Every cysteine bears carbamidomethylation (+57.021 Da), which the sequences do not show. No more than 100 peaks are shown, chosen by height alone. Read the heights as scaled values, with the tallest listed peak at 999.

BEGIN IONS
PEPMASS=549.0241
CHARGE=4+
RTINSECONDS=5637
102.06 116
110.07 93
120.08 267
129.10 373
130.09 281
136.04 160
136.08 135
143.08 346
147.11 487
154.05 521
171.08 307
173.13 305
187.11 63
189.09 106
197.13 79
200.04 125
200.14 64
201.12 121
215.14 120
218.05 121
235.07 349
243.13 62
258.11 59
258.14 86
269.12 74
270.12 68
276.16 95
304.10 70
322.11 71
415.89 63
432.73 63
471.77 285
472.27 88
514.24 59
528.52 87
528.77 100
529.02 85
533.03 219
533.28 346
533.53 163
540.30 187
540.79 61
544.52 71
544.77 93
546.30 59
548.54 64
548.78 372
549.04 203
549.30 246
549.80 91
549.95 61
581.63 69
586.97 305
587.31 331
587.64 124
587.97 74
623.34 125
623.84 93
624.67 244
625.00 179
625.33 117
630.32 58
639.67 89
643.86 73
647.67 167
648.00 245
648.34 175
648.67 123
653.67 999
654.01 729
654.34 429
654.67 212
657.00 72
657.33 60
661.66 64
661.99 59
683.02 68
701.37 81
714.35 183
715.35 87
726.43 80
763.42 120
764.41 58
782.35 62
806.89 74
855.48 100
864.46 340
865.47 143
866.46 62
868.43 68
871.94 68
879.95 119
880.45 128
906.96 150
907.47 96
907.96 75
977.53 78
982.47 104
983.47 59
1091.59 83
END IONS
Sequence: SM(+15.99)SLADRGNPGNITSRLMEK (almost certain, 99%)
PTMs: oxidation on M2
Elemental formula: C88H153N29O32S2
Monoisotopic mass: 2192.0678 Da
Precursor mass error: -0.2 ppm
Bonds covered: 9 of 19
Source protein: 3-ketoacyl-CoA thiolase, peroxisomal (ACAA1, P09110)
Protein positions: 152-171
Taxon: Homo sapiens
Neutral mass: 2192.067 Da
Residues the ladder does not order: S1-M2, A5-N9, P10-G11, N12-I13, S15-M18
Ion assignments:
* 102.06 = immonium E
* 129.10 = y_1-H2O
* 130.09 = y_1-NH3
* 147.11 = y_1
* 171.08 = b_2-CH4SO
* 235.07 = b_2
* 258.11 = b_3-CH4SO
* 258.14 = y_2-H2O
* 269.12 = internal-GNP
* 276.16 = y_2
* 304.10 = b_3-H2O
* 322.11 = b_3
* 415.89 = y_11^3+
* 432.73 = y_7^2+
* 514.24 = b_10-H2O^2+
* 533.03 = p-CH4SO^4+
* 533.28 = p-CH4SO^4+ isotope
* 533.53 = p-CH4SO^4+ 2nd isotope
* 544.52 = p-H2O^4+
* 544.77 = p-NH3^4+
* 546.30 = y_9^2+
* 586.97 = y_16^3+
* 587.31 = y_16^3+ isotope
* 587.64 = y_16^3+ 2nd isotope
* 587.97 = y_16^3+ 3rd isotope
* 623.34 = y_11^2+
* 623.84 = y_11^2+ isotope
* 624.67 = y_17^3+
* 625.00 = y_17^3+ isotope
* 625.33 = y_17^3+ 2nd isotope
* 653.67 = y_18^3+
* 654.01 = y_18^3+ isotope
* 654.34 = y_18^3+ 2nd isotope
* 654.67 = y_18^3+ 3rd isotope
* 763.42 = y_6
* 864.46 = y_7
* 865.47 = y_7 isotope
* 879.95 = y_16^2+
* 880.45 = y_16^2+ isotope
* 1091.59 = y_9

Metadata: Organism(s): Homo sapiens. Conditions of this sample: method: Q Exactive, LC-MS/MS. The fragments were produced by HCD.